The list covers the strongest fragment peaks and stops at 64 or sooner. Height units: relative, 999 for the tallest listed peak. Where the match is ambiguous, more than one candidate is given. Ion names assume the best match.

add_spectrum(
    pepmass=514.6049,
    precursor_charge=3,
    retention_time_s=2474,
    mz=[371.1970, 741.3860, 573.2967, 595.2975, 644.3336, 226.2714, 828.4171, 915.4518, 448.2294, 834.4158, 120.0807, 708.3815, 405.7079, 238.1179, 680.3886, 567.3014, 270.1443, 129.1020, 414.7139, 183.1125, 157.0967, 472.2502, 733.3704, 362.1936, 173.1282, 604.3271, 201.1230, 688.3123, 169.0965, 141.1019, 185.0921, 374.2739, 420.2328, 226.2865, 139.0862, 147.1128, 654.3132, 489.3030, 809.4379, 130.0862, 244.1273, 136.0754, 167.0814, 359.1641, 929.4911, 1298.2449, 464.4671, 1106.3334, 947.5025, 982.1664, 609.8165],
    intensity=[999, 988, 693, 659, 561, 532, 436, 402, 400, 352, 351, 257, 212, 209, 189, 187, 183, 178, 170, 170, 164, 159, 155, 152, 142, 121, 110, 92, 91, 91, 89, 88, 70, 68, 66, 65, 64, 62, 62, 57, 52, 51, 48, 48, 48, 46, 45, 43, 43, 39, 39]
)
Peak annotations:
* 147.11 = y1
* 374.27 = y3
* 489.30 = y4
* 604.33 = y5
* 733.37 = y6
* 834.42 = y7
* 947.50 = y8
* 448.23 = b4
* 595.30 = b5
* 708.38 = b6
* 809.44 = b7
* 129.10 = y1-H2O
* 130.09 = y1-NH3
* 929.49 = y8-H2O
* 420.23 = a4
* 567.30 = a5
* 680.39 = a6
* 120.08 = immonium F
* 136.08 = immonium Y
Candidates, best first: {"RGAYFLTEDDKVK": "firm, 99%"}
Calculated monoisotopic mass: 1540.7886 Da
Precursor error: +2.8 ppm
Cleavages seen: 8 of 12
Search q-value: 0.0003
Observed mass: 1540.793 Da
Order not fixed by the main ion series: R1-Y4, K11-V12

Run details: The study covers Synechocystis sp. PCC 6803 and Chlamydomonas reinhardtii. Sample details: extract: co-immunoprecipitation eluate, in-gel trypsin digest. Enzyme used for proteolysis: trypsin. Fragmentation used: HCD.